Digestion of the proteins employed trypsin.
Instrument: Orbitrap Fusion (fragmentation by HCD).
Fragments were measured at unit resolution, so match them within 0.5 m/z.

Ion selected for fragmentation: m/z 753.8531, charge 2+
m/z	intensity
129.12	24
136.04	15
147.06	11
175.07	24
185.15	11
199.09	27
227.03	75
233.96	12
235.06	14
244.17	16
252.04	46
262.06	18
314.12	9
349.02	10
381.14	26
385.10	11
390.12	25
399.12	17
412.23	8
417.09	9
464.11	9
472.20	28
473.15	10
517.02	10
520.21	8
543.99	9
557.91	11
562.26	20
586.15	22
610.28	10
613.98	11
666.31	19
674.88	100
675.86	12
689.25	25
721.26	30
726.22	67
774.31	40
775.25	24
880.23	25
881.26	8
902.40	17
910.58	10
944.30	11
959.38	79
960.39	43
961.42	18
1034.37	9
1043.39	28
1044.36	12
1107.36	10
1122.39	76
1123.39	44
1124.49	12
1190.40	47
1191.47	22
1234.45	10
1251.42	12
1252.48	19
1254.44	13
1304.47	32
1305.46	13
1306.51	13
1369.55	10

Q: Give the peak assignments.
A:
y(1) 175.07
y(2) 262.06
y(4) 472.20
y(5) 586.15
y(7) 774.31
y(8) 902.40
y(9) 959.38
y(10) 1122.39
y(11) 1251.42
y(12) 2+ 674.88
b(4) 385.10
y(11)-NH3 1234.45
a(5) 520.21
Imm-Y 136.04
y(4) M+1 473.15
y(7) M+1 775.25
y(9) M+1 960.39
y(10) M+1 1123.39

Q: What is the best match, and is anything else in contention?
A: ASPEYGQGMNPISR
Chance of being right: 99%
Other candidates: none found

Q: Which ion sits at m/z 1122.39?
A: mz=1122.39; ion=y(10); description=the last 10 residues (YGQGMNPISR), charge 1+